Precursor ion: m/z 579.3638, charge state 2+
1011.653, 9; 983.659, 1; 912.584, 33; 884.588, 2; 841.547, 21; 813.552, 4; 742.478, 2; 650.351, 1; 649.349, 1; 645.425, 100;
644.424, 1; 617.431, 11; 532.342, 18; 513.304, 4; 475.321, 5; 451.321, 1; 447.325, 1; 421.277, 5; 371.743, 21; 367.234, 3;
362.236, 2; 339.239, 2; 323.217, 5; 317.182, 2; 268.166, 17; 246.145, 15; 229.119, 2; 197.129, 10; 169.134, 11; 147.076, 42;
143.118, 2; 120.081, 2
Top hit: [TMTpro]-GIGLPVAVQ, probability 99%
Chemical formula: C47[13C]7H93N11[15N]2O14
Theoretical neutral mass: 1156.7140 Da
Error: -0.9 ppm
Intensity explained: 88%
Bond coverage: 8 of 8
Measured neutral mass: 1156.713 Da
Termini: one end was not made by the enzyme
Fragment annotation:
m/z 147.076: y(1)
m/z 169.134: internal-PV-CO
m/z 197.129: internal-PV
m/z 229.119: y(2)-NH3
m/z 246.145: y(2)
m/z 268.166: internal-GLP
m/z 317.182: y(3)
m/z 362.236: b(1)
m/z 367.234: internal-GLPV
m/z 447.325: a(2)
m/z 475.321: b(2)
m/z 513.304: y(5)
m/z 532.342: b(3)
m/z 617.431: a(4)
m/z 645.425: b(4)
m/z 742.478: b(5)
m/z 813.552: a(6)
m/z 841.547: b(6)
m/z 884.588: a(7)
m/z 912.584: b(7)
m/z 983.659: a(8)
m/z 1011.653: b(8)

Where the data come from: The sample derives from Mus musculus. The peptides result from digestion with trypsin. Tandem mass spectra were obtained by HCD.